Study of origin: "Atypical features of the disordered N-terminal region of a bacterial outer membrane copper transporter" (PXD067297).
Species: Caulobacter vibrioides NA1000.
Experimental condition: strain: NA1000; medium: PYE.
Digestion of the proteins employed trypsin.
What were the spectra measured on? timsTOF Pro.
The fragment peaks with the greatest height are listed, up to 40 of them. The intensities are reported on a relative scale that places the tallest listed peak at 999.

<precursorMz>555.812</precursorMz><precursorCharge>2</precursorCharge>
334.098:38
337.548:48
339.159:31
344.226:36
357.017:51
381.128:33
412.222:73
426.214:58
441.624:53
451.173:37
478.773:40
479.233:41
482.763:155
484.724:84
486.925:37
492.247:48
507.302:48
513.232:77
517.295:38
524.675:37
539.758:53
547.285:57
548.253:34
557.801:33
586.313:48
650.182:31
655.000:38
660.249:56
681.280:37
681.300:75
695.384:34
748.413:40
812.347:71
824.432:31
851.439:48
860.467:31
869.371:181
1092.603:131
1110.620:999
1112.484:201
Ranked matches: {"RPGFGAHGALK": "strong"}
Mods: none; Calculated monoisotopic mass: 1109.6094 Da; Explained intensity: 40%; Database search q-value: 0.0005; Source protein: Dioxygenase (CCNA_00815, A0A0H3C6L9); Location: 121-131; Organism: Caulobacter vibrioides
Peak annotations: parent+ = 1110.62; b10++ = 482.76; b9++ = 426.21; b6+ = 586.31; b9+ = 851.44